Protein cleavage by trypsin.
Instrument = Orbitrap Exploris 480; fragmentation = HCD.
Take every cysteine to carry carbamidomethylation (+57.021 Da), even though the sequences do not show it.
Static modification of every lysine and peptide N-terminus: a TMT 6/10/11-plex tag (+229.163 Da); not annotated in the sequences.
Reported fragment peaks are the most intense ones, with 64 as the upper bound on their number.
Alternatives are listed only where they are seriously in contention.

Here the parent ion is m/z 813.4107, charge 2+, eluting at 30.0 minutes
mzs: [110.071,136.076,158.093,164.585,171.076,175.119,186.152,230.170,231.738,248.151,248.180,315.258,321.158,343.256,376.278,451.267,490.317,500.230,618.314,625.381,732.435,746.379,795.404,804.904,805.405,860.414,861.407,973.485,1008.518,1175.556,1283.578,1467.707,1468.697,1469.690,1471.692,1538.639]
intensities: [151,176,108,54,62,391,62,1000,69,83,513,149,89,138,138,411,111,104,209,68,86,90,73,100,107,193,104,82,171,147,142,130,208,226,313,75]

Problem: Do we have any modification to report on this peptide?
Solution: No.

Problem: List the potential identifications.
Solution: ICDQNLSDLYR, firm, 99%

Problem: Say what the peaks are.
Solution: 175.119 y1, 451.267 y3, 1008.518 y8, 1283.578 y10, 343.256 b1, 618.314 b3, 746.379 b4, 860.414 b5, 973.485 b6, 1175.556 b8, 158.093 y1-NH3, 321.158 y2-NH3, 315.258 a1, 804.904 p-NH3++, 136.076 imm(Y), 230.170 whole tag, 805.405 p-NH3++ M+1